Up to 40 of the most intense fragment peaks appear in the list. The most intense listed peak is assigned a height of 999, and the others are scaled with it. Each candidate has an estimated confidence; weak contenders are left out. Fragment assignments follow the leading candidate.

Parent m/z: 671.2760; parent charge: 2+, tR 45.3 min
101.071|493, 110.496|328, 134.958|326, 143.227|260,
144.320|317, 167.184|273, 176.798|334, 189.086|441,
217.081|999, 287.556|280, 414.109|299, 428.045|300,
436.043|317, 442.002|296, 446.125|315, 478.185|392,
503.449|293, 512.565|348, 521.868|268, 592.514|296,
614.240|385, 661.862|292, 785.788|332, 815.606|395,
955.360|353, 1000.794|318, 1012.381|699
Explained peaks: [(614.240, "y(4)"), (955.360, "y(7)"), (478.185, "y(7)++"), (1012.381, "y(8)"), (217.081, "b(2)"), (189.086, "a(2)")]
Possible peptides:
#1 SEIGPEDC[Carbamidomethyl]C[Carbamidomethyl]FK, high, 90%
Elemental formula: C55H84N14O21S2
Mass error: -0.2 ppm
Explained intensity: 33%
Cleavages seen: 4 of 10
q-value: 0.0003
Neutral mass: 1340.537 Da
Order taken from the database: S1-E2, P5-D7, C8-K11

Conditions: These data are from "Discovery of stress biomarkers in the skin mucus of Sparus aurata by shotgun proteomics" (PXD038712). Source organism: Sparus aurata. Sample details: material: skin mucus; treatment: hypoxia. For digestion, trypsin was used. What were the spectra measured on? Q Exactive.